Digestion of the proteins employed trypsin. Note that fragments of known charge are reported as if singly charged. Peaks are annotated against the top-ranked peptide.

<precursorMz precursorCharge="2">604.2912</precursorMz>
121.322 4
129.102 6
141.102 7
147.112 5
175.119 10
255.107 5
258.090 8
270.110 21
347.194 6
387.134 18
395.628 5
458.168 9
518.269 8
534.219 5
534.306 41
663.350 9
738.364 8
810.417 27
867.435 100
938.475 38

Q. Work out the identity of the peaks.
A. 175.119 (y1 +R); 534.306 (y4 +PYV); 663.350 (y5 +E); 810.417 (y6 +F); 867.435 (y7 +G); 938.475 (y8 +A); 518.269 (y9++ +P); 270.110 (b3 +DGP)

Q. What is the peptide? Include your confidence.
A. DGPAGFEPYVR
Confidence: 0.99

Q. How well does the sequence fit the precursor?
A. m/z (calc) = 604.2907; error = +0.8 ppm.

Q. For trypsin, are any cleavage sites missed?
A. Zero.

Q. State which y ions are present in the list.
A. y1, y4, y5, y6, y7, y8 and y9.

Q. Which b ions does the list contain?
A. b3.